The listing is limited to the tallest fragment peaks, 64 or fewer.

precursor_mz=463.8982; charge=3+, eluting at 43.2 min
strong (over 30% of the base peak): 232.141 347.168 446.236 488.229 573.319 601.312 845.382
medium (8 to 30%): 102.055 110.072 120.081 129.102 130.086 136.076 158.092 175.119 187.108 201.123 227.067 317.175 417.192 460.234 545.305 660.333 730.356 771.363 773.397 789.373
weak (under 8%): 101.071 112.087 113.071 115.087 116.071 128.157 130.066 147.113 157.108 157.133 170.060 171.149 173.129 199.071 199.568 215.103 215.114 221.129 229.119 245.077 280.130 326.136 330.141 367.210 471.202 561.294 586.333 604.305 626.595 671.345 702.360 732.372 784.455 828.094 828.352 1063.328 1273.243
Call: RMEAIEDVVDGR
Confidence: 99%
Mods: none
Elemental formula: C56H96N18O21S
Calculated monoisotopic mass: 1388.6718 Da
Precursor mass error: +0.7 ppm
Share of listed intensity explained: 79%
Bond coverage: 9 of 11
Protein: MICOS complex subunit MIC60 (A0A3Q0KGG3)
Position in protein: 481-492
Organism: Schistosoma mansoni
Order not fixed by the main ion series: R1-E3
Labelled peaks:
175.12  y1
232.14  y2
347.17  y3
446.24  y4
545.31  y5
660.33  y6
789.37  y7
417.19  b3
488.23  b4
601.31  b5
730.36  b6
845.38  b7
157.11  y1-H2O
158.09  y1-NH3
215.11  y2-NH3
330.14  y3-NH3
771.36  y7-H2O
471.20  b4-NH3
828.35  b7-NH3
460.23  a4
573.32  a5
702.36  a6
187.11  internal-DV-CO
215.10  internal-DV
227.07  internal-ED-H2O
245.08  internal-ED
102.06  imm E
112.09  imm R-NH3

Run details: The sample is from Schistosoma mansoni. The sample: material: esophageal fragment; time: adult, 45 days after mouse infection. Proteins were proteolysed with trypsin.